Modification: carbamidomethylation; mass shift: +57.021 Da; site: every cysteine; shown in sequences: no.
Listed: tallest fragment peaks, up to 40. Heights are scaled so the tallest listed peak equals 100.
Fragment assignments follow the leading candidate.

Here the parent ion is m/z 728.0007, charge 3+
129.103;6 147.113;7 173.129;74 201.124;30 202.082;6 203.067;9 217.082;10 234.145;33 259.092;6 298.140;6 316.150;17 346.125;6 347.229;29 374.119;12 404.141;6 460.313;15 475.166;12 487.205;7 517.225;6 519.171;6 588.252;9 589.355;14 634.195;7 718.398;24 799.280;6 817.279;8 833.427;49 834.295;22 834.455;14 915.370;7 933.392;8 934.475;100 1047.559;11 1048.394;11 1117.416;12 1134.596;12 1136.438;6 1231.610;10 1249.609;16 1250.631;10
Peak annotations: 147.113 [y1+], 234.145 [y2+], 347.229 [y3+], 460.313 [y4+], 589.355 [y5+], 718.398 [y6+], 833.427 [y7+], 934.475 [y8+], 1047.559 [y9+], 1134.596 [y10+], 1249.609 [y11+], 201.124 [b2+], 316.150 [b3+], 517.225 [b5+], 129.103 [y1-H2O+], 1231.610 [y11-H2O+], 298.140 [b3-H2O+], 817.279 [b8-NH3+], 915.370 [b9-H2O+], 1117.416 [b11-H2O+], 173.129 [a2+], 202.082 [internal SN], 203.067 [internal DS], 217.082 [internal TD], 259.092 [internal EE], 346.125 [internal TDE], 374.119 [internal DEE], 404.141 [internal DSNS], 475.166 [internal TDEE], 487.205 [internal DEEI]
Leading candidate: SLDSNSDDVDSLTDEEILSK 0.99
Modified residues: none
Monoisotopic mass: 2180.9808 Da
Precursor mass error: -0.3 ppm
From protein: Synaptotagmin-17 (SYT17, Q9BSW7)
Location: 163-182
Species: Homo sapiens
Neutral mass: 2180.980 Da

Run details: The sample originates from Homo sapiens. Fragmentation mode: HCD.